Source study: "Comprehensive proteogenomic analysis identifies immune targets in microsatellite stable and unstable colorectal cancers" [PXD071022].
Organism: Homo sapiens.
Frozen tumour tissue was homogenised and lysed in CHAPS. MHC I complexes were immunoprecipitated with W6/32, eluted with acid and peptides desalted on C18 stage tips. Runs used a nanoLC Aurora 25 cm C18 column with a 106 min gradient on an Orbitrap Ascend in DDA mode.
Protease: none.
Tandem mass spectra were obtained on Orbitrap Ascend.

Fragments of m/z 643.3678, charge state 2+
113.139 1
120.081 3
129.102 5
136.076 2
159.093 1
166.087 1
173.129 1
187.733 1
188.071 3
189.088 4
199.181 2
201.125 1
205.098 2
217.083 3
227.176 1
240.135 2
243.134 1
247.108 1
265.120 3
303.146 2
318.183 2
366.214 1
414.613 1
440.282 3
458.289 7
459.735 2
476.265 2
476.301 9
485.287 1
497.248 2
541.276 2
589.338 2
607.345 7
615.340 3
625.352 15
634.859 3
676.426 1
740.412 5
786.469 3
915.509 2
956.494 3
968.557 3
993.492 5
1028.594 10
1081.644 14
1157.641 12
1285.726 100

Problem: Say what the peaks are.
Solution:
1285.726 p
1081.644 b9
1157.641 y9
1028.594 y8
634.859 p-NH3++
968.557 b8
786.469 y6
318.183 y2
476.265 b8-NH3++
915.509 y7
240.135 b2-H2O
205.098 y1
159.093 W immonium

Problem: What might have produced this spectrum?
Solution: KEIEQRLALW
Posterior probability: 99%
Also possible: nothing close

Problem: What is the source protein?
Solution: FERM, ARHGEF and pleckstrin domain-containing protein 1 (FARP1, Q9Y4F1), residues 600 to 609.

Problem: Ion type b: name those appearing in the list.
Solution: b8 and b9.

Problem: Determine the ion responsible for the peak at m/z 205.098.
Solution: m/z 205.098, ion y1, the last residue (W), charge 1+.

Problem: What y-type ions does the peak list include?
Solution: y1, y2, y6, y7, y8 and y9.